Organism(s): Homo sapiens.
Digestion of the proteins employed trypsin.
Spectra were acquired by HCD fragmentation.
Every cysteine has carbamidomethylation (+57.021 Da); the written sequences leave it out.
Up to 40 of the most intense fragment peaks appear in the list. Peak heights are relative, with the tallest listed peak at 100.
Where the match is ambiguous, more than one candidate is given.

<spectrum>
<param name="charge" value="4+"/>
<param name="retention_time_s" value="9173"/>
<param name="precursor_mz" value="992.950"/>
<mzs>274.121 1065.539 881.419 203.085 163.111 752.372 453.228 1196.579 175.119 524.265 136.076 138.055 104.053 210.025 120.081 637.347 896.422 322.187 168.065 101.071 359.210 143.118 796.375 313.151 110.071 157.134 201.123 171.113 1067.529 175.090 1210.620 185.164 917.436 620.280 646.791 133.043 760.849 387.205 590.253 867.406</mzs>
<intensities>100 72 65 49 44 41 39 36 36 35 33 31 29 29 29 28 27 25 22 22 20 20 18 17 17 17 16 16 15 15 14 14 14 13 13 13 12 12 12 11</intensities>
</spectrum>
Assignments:
| m/z | ion |
|---|---|
| 175.119 | y1 +R |
| 322.187 | y2 +F |
| 453.228 | y3 +M |
| 524.265 | y4 +A |
| 637.347 | y5 +L |
| 752.372 | y6 +D |
| 881.419 | y7 +E |
| 1065.539 | y9 +AL |
| 1196.579 | y10 +M |
| 203.085 | b2 +MA |
| 274.121 | b3 +A |
| 387.205 | b4 +I |
| 917.436 | b9 |
| 175.090 | a2 |
| 359.210 | a4 |
| 143.118 | IG-CO internal |
| 171.113 | IG internal |
| 201.123 | IS internal |
| 313.151 | PSQ internal |
| 101.071 | immonium Q |
| 104.053 | immonium M |
| 110.071 | immonium H |
| 120.081 | immonium F |
| 133.043 | immonium C(cam) |
Leading candidate: MAAISESNINLCGSHCGVSIGEDGPSQMALEDLAMFR at M+1
Confidence in the match: 90%
Competing matches: -
Matched intensity: 70%; Bonds covered: 13 of 36; Measured neutral mass: 3967.771 Da (M+1 peak)